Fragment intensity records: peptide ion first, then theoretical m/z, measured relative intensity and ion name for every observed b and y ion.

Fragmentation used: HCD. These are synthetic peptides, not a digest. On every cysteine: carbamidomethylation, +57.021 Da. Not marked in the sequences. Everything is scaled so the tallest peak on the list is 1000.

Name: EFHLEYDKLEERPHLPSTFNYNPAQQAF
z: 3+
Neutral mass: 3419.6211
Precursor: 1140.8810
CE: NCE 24
	365.182 [210] y3
	414.177 [359] b3
	493.241 [138] y4
	527.261 [224] b4
	661.330 [823] y6
	775.373 [180] y7
	819.367 [133] b6
	912.439 [213] b14^2
	934.394 [162] b7
	968.981 [493] b15^2
	994.492 [149] y17^2
	1061.024 [148] b17^2
	1123.535 [249] y19^2
	1185.082 [150] b19^2
	1323.635 [344] b21^2
	1380.656 [1000] b22^2
	1447.691 [235] y24^2
	1464.701 [263] b24^2
	1528.730 [384] b25^2

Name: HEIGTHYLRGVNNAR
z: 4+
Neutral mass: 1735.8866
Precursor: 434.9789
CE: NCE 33
	175.119 [133] y1
	246.156 [26] y2
	267.109 [200] b2
	315.670 [8] y6^2
	338.164 [78] b6^2
	360.199 [28] y3
	369.861 [16] b9^3
	380.193 [48] b3
	388.868 [19] b10^3
	393.720 [40] y7^2
	400.551 [214] y10^3
	419.696 [24] b7^2
	421.891 [10] b11^3
	434.234 [38] y11^3
	437.214 [80] b4
	450.262 [282] y8^2
	453.241 [54] y12^3
	459.906 [15] b12^3
	474.242 [80] y4
	476.238 [11] b8^2
	490.936 [39] y13^3
	497.920 [18] b13^3
	521.599 [9] b14^3
	531.794 [1000] y9^2
	533.950 [13] y14^3
	538.262 [109] b5
	554.288 [26] b9^2
	573.310 [15] y5
	600.323 [200] y10^2
	630.332 [89] y6
	632.333 [9] b11^2
	650.847 [44] y11^2
	675.321 [20] b6
	679.358 [243] y12^2
	689.355 [24] b12^2
	735.900 [8] y13^2
	746.376 [15] b13^2

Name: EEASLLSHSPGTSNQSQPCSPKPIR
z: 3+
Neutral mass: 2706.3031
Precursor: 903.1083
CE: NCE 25
	175.119 [109] y1
	259.092 [125] b2
	288.203 [10] y2
	305.705 [16] y5^2
	330.130 [78] b3
	349.221 [38] y6^2
	385.256 [271] y3
	417.162 [80] b4
	477.763 [638] y8^2
	513.351 [15] y4
	530.246 [119] b5
	541.792 [48] y9^2
	585.308 [95] y10^2
	605.291 [27] b12^2
	610.404 [134] y5
	643.330 [90] b6
	649.338 [55] y11^2
	697.436 [67] y6
	705.828 [33] b14^2
	706.359 [56] y12^2
	730.362 [42] b7
	749.875 [62] y13^2
	769.858 [168] b15^2
	800.399 [38] y14^2
	813.374 [102] b16^2
	828.910 [15] y15^2
	857.466 [44] y7
	867.421 [111] b8
	877.436 [560] y16^2
	920.952 [330] y17^2
	954.519 [1000] y8
	989.482 [233] y18^2
	1032.998 [364] y19^2
	1082.578 [97] y9
	1089.540 [209] y20^2
	1108.527 [28] b11
	1146.082 [44] y21^2
	1169.609 [129] y10
	1189.598 [56] y22^2
	1209.575 [49] b12
	1210.561 [23] b23^2
	1225.116 [61] y23^2
	1267.103 [27] b24^2
	1296.607 [31] b13
	1297.668 [45] y11
	1410.650 [37] b14
	1498.743 [12] y13
	1538.708 [29] b15
	1625.740 [16] b16
	1753.799 [74] b17

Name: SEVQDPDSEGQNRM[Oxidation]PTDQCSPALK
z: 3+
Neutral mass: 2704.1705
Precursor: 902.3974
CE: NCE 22
	147.113 [13] y1
	217.082 [377] b2
	316.150 [251] b3
	428.287 [36] y4
	444.209 [125] b4
	558.771 [33] y10^2
	559.236 [335] b5
	710.340 [28] y12^2
	767.361 [42] y13^2
	795.328 [67] b14^2
	803.408 [37] y7
	831.390 [92] y14^2
	858.348 [19] b8
	859.901 [152] y15^2
	894.379 [42] b16^2
	951.892 [30] b17^2
	967.938 [82] y17^2
	987.390 [28] b9
	1025.452 [40] y18^2
	1073.978 [1000] y19^2
	1116.535 [32] y10
	1131.492 [583] y20^2
	1195.521 [289] y21^2
	1245.055 [100] y22^2

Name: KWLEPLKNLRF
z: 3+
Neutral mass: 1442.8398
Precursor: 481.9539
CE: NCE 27
	166.086 [29] y1
	279.158 [8] b4^2
	315.182 [16] b2
	322.187 [21] y2
	327.684 [13] b5^2
	339.208 [77] y5^2
	395.750 [11] y6^2
	428.266 [28] b3
	435.271 [51] y3
	444.277 [459] y7^2
	448.274 [5] b7^2
	505.295 [7] b8^2
	508.798 [86] y8^2
	549.314 [406] y4
	557.308 [175] b4
	565.340 [309] y9^2
	654.361 [58] b5
	658.380 [1000] y10^2
	677.409 [269] y5
	767.445 [114] b6
	790.493 [38] y6
	887.546 [202] y7
	895.540 [14] b7
	1016.589 [63] y8
	1129.673 [9] y9

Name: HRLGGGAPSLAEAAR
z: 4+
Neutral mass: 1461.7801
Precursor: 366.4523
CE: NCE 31
	175.119 [779] y1
	246.156 [259] y2
	289.662 [134] b6^2
	294.167 [54] b2
	316.179 [24] b10^3
	317.193 [766] y3
	325.180 [857] b7^2
	373.706 [365] b8^2
	417.222 [670] b9^2
	446.236 [909] y4
	473.764 [56] b10^2
	509.283 [27] b11^2
	517.273 [847] y5
	578.316 [176] b6
	585.317 [29] y13^2
	630.357 [46] y6
	649.353 [1000] b7
	833.438 [138] b9

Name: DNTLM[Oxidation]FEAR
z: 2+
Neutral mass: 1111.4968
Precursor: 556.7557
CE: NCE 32
	175.119 [289] y1
	230.077 [478] b2
	246.156 [375] y2
	331.125 [282] b3
	335.155 [46] y5^2
	375.199 [170] y3
	391.697 [98] y6^2
	522.267 [684] y4
	669.302 [1000] y5
	782.387 [491] y6
	883.434 [290] y7

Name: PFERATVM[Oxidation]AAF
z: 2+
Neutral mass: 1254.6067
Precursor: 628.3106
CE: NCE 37
	166.086 [1000] y1
	237.123 [207] y2
	245.128 [99] b2
	351.682 [214] b6^2
	374.171 [63] b3
	401.216 [260] b7^2
	474.734 [579] b8^2
	530.272 [51] b4
	554.264 [65] y5
	601.309 [50] b5
	702.357 [324] b6
	801.425 [617] b7
	948.461 [263] b8
	1019.498 [111] b9

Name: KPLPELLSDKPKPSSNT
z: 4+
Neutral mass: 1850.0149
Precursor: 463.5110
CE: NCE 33
	120.066 [697] y1
	218.650 [18] b4^2
	226.155 [404] b2
	234.108 [13] y2
	283.171 [40] b5^2
	339.239 [626] b3
	339.713 [38] b6^2
	396.255 [13] b7^2
	429.738 [37] y8^2
	436.292 [252] b4
	497.284 [19] b9^2
	505.225 [65] y5
	530.767 [143] y10^2
	561.332 [223] b10^2
	565.334 [1000] b5
	587.309 [160] y11^2
	643.851 [55] y12^2
	678.419 [552] b6
	730.373 [114] y7
	791.503 [30] b7
	858.468 [14] y8
	993.562 [19] b9
	1060.527 [17] y10

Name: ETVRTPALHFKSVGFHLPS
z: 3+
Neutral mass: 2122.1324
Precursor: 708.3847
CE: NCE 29
	203.103 [1000] y2
	231.098 [8] b2
	316.187 [105] y3
	453.246 [9] y4
	486.267 [17] b4
	486.269 [17] y9^2
	503.277 [150] b9^2
	559.803 [11] y10^2
	576.812 [45] b10^2
	587.315 [17] b5
	628.333 [19] y11^2
	640.859 [37] b11^2
	684.367 [20] b6
	684.375 [20] b12^2
	684.875 [12] y12^2
	733.909 [9] b13^2
	755.405 [37] b7
	756.404 [14] y7
	762.420 [20] b14^2
	835.954 [105] b15^2
	843.436 [28] y8
	868.489 [165] b8
	904.484 [202] b16^2
	947.028 [144] y17^2
	961.026 [398] b17^2
	971.531 [29] y9
	1005.548 [43] b9
	1118.599 [16] y10
	1152.616 [18] b10

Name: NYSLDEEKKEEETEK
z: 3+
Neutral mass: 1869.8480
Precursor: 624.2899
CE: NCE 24
	147.113 [12] y1
	276.155 [4] y2
	278.114 [143] b2
	365.146 [18] b3
	377.203 [10] y3
	382.669 [2] y6^2
	446.717 [8] y7^2
	506.246 [9] y4
	510.764 [23] y8^2
	554.269 [3] b9^2
	575.285 [10] y9^2
	593.257 [10] b5
	635.288 [10] y5
	639.807 [31] y10^2
	683.312 [2] b11^2
	697.320 [81] y11^2
	722.299 [1] b6
	747.833 [2] b12^2
	753.862 [134] y12^2
	764.331 [16] y6
	797.378 [1000] y13^2
	851.342 [3] b7
	862.878 [6] b14^2
	878.910 [73] y14^2
	892.426 [8] y7
	979.437 [1] b8
	1020.521 [4] y8
	1149.563 [2] y9

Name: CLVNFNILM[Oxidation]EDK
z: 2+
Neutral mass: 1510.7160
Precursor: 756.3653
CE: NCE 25
	147.113 [46] y1
	262.140 [46] y2
	274.122 [979] b2
	373.190 [546] b3
	391.182 [109] y3
	487.233 [117] b4
	513.252 [7] y8^2
	538.218 [231] y4
	570.274 [8] y9^2
	619.808 [67] y10^2
	634.302 [114] b5
	651.302 [310] y5
	676.350 [26] y11^2
	748.345 [133] b6
	764.386 [134] y6
	861.429 [85] b7
	878.429 [432] y7
	974.513 [34] b8
	1025.497 [358] y8
	1121.548 [38] b9
	1139.540 [1000] y9
	1238.609 [797] y10
	1250.591 [39] b10
	1351.693 [28] y11
	1365.618 [23] b11